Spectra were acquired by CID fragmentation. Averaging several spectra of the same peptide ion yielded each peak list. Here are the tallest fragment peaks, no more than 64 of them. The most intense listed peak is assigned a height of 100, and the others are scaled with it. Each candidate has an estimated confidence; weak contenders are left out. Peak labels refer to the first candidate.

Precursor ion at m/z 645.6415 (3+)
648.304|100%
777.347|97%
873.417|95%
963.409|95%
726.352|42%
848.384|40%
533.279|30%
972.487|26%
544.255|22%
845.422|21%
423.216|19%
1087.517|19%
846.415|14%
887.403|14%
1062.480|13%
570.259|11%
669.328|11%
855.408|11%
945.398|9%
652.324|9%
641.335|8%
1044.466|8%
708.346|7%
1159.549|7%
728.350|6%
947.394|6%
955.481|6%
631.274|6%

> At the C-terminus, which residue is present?
R (arginine).

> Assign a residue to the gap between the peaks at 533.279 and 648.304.
The two peaks differ by 115.025; this matches aspartate (D), residue mass 115.027.

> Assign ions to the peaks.
533.279 is y4, 544.255 is b10^2+, 570.259 is b5, 631.274 is y5-17, 641.335 is a6, 648.304 is y5, 669.328 is b6, 708.346 is b7-18, 726.352 is b7, 777.347 is y6, 845.422 is a8, 846.415 is a8 iso1, 848.384 is y7, 855.408 is b8-18, 873.417 is b8, 945.398 is y8-18, 963.409 is y8, 972.487 is b9, 1044.466 is y9-18, 1062.480 is y9, 1087.517 is b10

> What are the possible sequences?
1) SIMHTVGFVDAEDMNLR: high, 99%

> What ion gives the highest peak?
m/z 648.304, ion y5, the last 5 residues (DMNLR), charge 1+.

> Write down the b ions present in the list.
b5, b6, b7, b8, b9 and b10.